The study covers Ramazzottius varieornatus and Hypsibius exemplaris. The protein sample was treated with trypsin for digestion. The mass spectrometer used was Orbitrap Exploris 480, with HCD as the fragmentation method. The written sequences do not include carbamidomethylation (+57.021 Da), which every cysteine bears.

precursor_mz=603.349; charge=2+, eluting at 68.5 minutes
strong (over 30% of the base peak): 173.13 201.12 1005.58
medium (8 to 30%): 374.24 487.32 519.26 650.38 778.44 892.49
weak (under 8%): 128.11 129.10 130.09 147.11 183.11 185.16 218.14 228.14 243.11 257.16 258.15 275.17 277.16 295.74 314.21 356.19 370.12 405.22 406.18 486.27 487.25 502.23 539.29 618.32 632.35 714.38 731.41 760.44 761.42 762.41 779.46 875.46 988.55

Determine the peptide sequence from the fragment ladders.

Precursor: m/z 603.349; charge: 2+; neutral mass: 1204.683 Da.

The y series is read from the C-terminus and starts from water plus a proton (19.018):
y1 147.11: +128.09 = K
y2 275.17: +128.06 = Q
y3 374.24: +99.07 = V
y4 487.32: +113.08 = L/I
y5 650.38: +163.06 = Y
y6 778.44: +128.06 = Q
y7 892.49: +114.05 = N
y8 1005.58: +113.09 = L/I
From the end of the y ladder to the whole peptide (MH+): 200.11 = a gap that may be L/I + S, or T + V (this step gives no order)

b series, N-terminal residue first, counted from a proton (1.007):
b2 201.12: +200.11 = a gap that may be L/I + S, or T + V (this step gives no order)
b3 314.21: +113.09 = L/I

These steps get as far as <gap 200.11>LNQYLVQK, leaving the gaps open. Leu and Ile weigh the same, so both are written L.

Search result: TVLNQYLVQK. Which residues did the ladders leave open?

The gap of 200.11 is TV, calculated 200.116.
Calculated mass 1204.682 Da; observed 1204.683 Da.

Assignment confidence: 0.99
Peak assignments: 129.10 [y1-H2O], 130.09 [y1-NH3], 147.11 [y1], 173.13 [a2], 183.11 [b2-H2O], 201.12 [b2], 228.14 [internal LN], 243.11 [internal NQ], 257.16 [y2-H2O], 258.15 [y2-NH3], 275.17 [y2], 277.16 [internal YL], 314.21 [b3], 356.19 [internal LNQ], 374.24 [y3], 405.22 [internal QYL], 406.18 [internal NQY], 487.32 [y4], 519.26 [internal LNQY], 539.29 [b5-NH3], 650.38 [y5], 761.42 [y6-NH3], 778.44 [y6], 875.46 [y7-NH3], 892.49 [y7], 988.55 [y8-NH3], 1005.58 [y8]